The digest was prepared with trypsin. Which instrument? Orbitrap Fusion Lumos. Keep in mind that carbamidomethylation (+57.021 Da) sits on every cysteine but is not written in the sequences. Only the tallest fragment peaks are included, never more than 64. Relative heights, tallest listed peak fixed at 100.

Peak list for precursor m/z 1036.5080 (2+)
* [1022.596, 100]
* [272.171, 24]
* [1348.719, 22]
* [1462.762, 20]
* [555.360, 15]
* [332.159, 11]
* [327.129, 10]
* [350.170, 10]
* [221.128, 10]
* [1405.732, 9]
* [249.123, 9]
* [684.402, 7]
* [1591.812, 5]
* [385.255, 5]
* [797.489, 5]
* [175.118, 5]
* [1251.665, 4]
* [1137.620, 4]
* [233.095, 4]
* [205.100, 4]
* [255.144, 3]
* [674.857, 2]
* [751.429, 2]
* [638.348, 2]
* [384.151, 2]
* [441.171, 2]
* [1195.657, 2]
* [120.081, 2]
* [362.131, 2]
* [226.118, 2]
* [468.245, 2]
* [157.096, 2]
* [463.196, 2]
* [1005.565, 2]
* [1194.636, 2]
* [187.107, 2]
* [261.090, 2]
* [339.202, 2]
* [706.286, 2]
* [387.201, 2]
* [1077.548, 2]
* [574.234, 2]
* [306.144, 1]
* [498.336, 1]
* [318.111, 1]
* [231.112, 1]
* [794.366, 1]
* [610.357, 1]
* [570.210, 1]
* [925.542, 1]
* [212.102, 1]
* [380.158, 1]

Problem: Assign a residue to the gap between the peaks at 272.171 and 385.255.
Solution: A residue mass of 113.084, that of leucine or isoleucine (L/I), matches the observed gap of 113.084.

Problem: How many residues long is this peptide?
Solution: Residues: 20.

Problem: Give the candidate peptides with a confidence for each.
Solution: TFTMEGGPGGDPQLEGLIPR, probability 0.99

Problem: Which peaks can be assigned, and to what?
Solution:
m/z 1022.596: y9
m/z 272.171: y2
m/z 1348.719: y13
m/z 1462.762: y15
m/z 555.360: y5
m/z 332.159: b3-H2O
m/z 327.129: int. PGGD
m/z 350.170: b3
m/z 221.128: a2
m/z 1405.732: y14
m/z 249.123: b2
m/z 684.402: y6
m/z 1591.812: y16
m/z 385.255: y3
m/z 797.489: y7
m/z 175.118: y1
m/z 1251.665: y12
m/z 1137.620: y10
m/z 233.095: int. TM
m/z 205.100: int. TM-CO
m/z 255.144: y2-NH3
m/z 674.857: y13++
m/z 638.348: int. PQLEGL
m/z 120.081: imm(F)
m/z 226.118: int. PQ
m/z 468.245: int. PQLE
m/z 463.196: b4-H2O
m/z 1005.565: y9-NH3
m/z 1194.636: y11
m/z 261.090: int. ME
m/z 339.202: int. PQL
m/z 706.286: b7-H2O
m/z 498.336: y4
m/z 318.111: int. MEG
m/z 231.112: b2-H2O
m/z 925.542: y8
m/z 212.102: int. GGP